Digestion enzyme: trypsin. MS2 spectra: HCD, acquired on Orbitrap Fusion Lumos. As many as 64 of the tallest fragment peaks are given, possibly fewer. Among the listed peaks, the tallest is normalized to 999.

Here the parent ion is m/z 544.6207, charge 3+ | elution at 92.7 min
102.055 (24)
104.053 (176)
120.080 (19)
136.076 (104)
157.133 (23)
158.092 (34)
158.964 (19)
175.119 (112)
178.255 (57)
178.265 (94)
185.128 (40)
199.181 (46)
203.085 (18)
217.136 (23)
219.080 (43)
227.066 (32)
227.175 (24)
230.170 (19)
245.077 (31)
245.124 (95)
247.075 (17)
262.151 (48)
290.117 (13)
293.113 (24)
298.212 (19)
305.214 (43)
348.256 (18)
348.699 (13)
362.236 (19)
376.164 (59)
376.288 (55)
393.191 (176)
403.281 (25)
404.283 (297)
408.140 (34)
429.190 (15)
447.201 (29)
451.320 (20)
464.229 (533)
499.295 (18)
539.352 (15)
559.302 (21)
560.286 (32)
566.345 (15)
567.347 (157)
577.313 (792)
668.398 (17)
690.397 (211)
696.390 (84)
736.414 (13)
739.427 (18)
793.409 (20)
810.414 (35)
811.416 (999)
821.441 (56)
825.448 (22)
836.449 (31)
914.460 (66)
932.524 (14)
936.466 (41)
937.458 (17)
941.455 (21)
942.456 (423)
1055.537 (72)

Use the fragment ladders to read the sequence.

In neutral form, the 3+ precursor at m/z 544.6207 has a mass of 1630.840 Da.

In the y series, reading runs from the C-terminus and begins at water plus a proton (19.018):
y1 175.119: +156.101 = R
y2 262.151: +87.032 = S
y3 393.191: +131.040 = M
y4 464.229: +71.038 = A
y5 577.313: +113.084 = L/I
y6 690.397: +113.084 = L/I
y7 821.441: +131.044 = M
y8 936.466: +115.025 = D
Last y -> MH+ (whole peptide): 695.38 = a gap, not read here

With a proton (1.007) as the starting point, the b ladder from the N-terminus reads:
b1 404.283: +403.276 = V with the terminal +304.21
b2 567.347: +163.064 = Y
b3 696.390: +129.043 = E
b4 811.416: +115.026 = D
b5 942.456: +131.040 = M
b6 1055.537: +113.081 = L/I

The spectrum is assigned to (tmtpro)-VYEDMILAMSR, calculated mass 1630.838 Da. Caveat: nothing in these steps tells L from I.

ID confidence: high, 99%
Peak assignments: 102.055 = imm. E, 104.053 = imm. M, 136.076 = imm. Y, 157.133 = internal-LA-CO, 158.092 = y1-NH3, 175.119 = y1, 185.128 = internal-LA, 199.181 = internal-IL-CO, 203.085 = internal-AM, 219.080 = internal-MS, 227.066 = internal-ED-H2O, 227.175 = internal-IL, 245.077 = internal-ED, 245.124 = y2-NH3, 247.075 = internal-DM, 262.151 = y2, 290.117 = internal-AMS, 293.113 = internal-YE, 298.212 = internal-ILA, 305.214 = tag ion, 376.164 = y3-NH3, 376.288 = a1, 393.191 = y3, 404.283 = b1, 408.140 = internal-YED, 447.201 = y4-NH3, 464.229 = y4, 539.352 = a2, 559.302 = y5-H2O, 560.286 = y5-NH3, 567.347 = b2, 577.313 = y5, 668.398 = a3, 690.397 = y6, 696.390 = b3, 793.409 = b4-H2O, 811.416 = b4, 821.441 = y7, 914.460 = a5, 936.466 = y8, 942.456 = b5, 1055.537 = b6